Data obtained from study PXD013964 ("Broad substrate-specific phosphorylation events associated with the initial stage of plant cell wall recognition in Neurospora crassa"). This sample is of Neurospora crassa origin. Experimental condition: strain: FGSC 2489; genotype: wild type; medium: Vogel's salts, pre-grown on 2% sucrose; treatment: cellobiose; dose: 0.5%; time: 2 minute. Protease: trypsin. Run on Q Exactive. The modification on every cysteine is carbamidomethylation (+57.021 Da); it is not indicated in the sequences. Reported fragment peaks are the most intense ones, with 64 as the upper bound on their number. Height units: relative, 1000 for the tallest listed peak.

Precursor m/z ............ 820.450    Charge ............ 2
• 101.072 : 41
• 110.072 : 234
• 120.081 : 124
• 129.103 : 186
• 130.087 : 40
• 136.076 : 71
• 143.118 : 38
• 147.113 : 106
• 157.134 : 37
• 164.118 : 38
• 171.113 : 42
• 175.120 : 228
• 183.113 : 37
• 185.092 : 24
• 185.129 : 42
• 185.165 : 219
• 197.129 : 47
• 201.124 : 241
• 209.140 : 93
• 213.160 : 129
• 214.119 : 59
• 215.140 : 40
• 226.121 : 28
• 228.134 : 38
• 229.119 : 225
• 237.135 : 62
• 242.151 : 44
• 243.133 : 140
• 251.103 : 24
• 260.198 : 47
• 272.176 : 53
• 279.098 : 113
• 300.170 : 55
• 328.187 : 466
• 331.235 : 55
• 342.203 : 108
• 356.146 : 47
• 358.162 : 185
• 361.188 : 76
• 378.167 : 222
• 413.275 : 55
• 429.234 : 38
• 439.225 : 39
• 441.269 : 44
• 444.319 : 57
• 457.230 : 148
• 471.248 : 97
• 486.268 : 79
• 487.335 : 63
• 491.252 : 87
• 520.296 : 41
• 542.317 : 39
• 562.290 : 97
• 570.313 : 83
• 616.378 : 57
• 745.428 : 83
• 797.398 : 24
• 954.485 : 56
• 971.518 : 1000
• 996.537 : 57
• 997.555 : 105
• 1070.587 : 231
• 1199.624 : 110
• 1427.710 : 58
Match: VLDLEVPEEELAKR
ID confidence: 0.99
Other possibilities: none close
Mods: none | Intensity explained: 63% | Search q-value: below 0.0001 | Protein's organism: Neurospora crassa | Residues whose order the peaks leave open: V1-L2, P7-E8, L11-K13
Ion assignments:
971.518: y8
328.187: b3
201.124: int(LD-CO)
1070.587: y9
175.120: y1
229.119: int(LD)
185.165: a2
358.162: int(DLE)
457.230: int(DLEV)
243.133: int(LE)
213.160: b2
1199.624: y10
342.203: int(LDL)
471.248: int(LDLE)
745.428: y6
570.313: b5
486.268: y8^2
487.335: y4
616.378: y5
954.485: y8-NH3
413.275: a4
197.129: int(VP)
356.146: int(PEE)
441.269: b4
185.129: int(LA)
215.140: int(LE-CO)
542.317: a5
157.134: int(LA-CO)